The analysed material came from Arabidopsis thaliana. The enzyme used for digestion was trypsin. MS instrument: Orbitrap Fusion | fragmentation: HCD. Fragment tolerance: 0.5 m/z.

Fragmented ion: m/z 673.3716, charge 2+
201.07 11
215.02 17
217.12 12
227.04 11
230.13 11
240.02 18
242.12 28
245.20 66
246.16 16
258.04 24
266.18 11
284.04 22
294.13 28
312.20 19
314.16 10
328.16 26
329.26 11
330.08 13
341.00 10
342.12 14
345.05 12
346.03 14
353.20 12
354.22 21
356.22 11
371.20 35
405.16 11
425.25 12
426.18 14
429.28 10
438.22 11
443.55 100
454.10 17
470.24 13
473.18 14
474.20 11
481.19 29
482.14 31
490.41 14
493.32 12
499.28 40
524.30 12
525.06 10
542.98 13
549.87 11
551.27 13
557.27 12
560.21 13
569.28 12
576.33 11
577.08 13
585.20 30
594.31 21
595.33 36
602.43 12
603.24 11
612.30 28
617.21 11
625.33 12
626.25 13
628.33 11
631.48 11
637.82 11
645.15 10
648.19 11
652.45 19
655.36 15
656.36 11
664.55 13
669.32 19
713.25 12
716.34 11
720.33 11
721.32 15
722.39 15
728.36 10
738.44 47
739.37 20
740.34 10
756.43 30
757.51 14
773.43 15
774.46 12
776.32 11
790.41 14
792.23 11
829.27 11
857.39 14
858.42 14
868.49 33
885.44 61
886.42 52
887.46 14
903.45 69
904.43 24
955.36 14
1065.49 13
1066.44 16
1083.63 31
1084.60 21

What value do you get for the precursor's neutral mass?
The calculation (m/z − 1.00728) × 2 returns 1344.729 Da.

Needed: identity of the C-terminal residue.
Leucine or isoleucine, written L/I.

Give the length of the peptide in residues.
Peptide length = 12 residues.

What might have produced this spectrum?
QELQLGSFPTIL, confident

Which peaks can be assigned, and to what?
230.13 → a2
240.02 → b2-H2O
245.20 → y2
258.04 → b2
353.20 → b3-H2O
354.22 → b3-NH3
371.20 → b3
425.25 → y4-H2O
481.19 → b4-H2O
482.14 → b4-NH3
499.28 → b4
594.31 → b5-H2O
595.33 → b5-NH3
612.30 → b5
664.55 → precursor-H2O^2
669.32 → b6
738.44 → b7-H2O
756.43 → b7
757.51 → b7 isotope
885.44 → b8-H2O
903.45 → b8
904.43 → b8 isotope
1083.63 → b10-H2O
1084.60 → b10-H2O isotope

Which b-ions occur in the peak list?
b2, b3, b4, b5, b6, b7 and b8.

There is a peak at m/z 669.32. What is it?
The ion b6 accounts for m/z 669.32: the first 6 residues (QELQLG), charge 1+.

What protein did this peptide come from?
5'-adenylylsulfate reductase 1, chloroplastic (APR1, P92979), residues 424 to 435 (other genes whose proteins hold it: 8).

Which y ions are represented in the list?
y2.